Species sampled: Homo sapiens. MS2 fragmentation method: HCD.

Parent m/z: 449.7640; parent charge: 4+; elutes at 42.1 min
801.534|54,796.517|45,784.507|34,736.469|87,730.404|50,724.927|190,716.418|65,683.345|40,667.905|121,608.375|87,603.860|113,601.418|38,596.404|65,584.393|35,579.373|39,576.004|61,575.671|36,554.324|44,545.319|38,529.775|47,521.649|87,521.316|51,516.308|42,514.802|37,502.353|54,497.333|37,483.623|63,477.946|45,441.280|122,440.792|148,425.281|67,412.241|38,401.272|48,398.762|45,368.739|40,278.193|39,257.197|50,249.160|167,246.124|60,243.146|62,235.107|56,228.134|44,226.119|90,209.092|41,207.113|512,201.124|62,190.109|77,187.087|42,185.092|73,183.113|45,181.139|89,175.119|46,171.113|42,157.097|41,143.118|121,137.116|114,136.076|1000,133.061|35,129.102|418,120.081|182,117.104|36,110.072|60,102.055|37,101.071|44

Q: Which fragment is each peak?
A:
102.06 → imm E
136.08 → imm Y
171.11 → y2-H2O
207.11 → a2
228.13 → IN internal
235.11 → b2
243.15 → NK internal
257.20 → KK internal
368.74 → y6^2
425.28 → y7^2
483.62 → y12^3
521.32 → y13^3
521.65 → y13^3 M+1
545.32 → y9-H2O^2
554.32 → y9^2
575.67 → y14^3
576.00 → y14^3 M+1
603.86 → y10^2
608.38 → y5
667.91 → y11^2
716.42 → y12-NH3^2
724.93 → y12^2
736.47 → y6

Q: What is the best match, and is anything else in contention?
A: AYINKVEELKKKYGI
Est. probability: 0.99

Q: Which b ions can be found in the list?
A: b2.

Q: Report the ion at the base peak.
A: m/z 136.076 is identified as imm Y, representing the immonium ion of tyrosine.

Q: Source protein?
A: Acyl-CoA-binding protein (DBI, P07108), residues 73 to 87.